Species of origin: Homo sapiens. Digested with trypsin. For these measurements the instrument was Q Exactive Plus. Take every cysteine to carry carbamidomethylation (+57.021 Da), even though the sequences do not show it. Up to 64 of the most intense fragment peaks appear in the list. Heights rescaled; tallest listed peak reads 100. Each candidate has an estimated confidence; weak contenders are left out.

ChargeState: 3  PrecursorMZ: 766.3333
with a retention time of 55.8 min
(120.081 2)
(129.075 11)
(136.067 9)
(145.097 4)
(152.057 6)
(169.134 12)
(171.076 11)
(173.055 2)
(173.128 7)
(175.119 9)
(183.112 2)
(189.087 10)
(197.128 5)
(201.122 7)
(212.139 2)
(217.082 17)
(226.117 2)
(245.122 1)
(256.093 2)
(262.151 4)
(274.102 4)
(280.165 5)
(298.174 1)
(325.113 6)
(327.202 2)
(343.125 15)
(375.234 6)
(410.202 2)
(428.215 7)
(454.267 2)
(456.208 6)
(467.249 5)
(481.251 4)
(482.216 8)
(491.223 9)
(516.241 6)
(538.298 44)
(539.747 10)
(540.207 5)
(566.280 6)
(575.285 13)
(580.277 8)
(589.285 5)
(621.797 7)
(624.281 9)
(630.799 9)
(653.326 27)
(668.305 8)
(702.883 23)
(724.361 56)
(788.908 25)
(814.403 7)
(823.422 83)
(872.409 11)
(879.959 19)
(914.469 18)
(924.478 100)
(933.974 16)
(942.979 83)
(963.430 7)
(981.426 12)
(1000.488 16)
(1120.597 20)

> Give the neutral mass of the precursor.
Neutral mass = 3 × (m/z − 1.00728) = 2295.978 Da.

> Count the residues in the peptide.
It contains 20 residues.

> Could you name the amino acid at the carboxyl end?
It is arginine (R).

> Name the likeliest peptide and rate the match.
1) TDGS(+79.97)IS(+79.97)GDRQPVTVADYISR | 0.99

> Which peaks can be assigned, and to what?
* 169.13 = int(PV-CO)
* 173.06 = int(DG)
* 173.13 = int(VT-CO)
* 175.12 = y1
* 183.11 = int(VT-H2O)
* 189.09 = a2
* 197.13 = int(PV)
* 201.12 = int(VT)
* 217.08 = b2
* 226.12 = int(QP)
* 245.12 = y2-NH3
* 256.09 = b3-H2O
* 262.15 = y2
* 274.10 = b3
* 280.17 = int(PVT-H2O)
* 298.17 = int(PVT)
* 343.13 = b4-H3PO4
* 375.23 = y3
* 456.21 = b5-H3PO4
* 538.30 = y4
* 540.21 = b10-H3PO4 2+
* 653.33 = y5
* 702.88 = y12 2+
* 724.36 = y6
* 788.91 = y14 2+
* 872.41 = y15 2+
* 879.96 = y16-H3PO4 2+
* 924.48 = y8
* 1120.60 = y10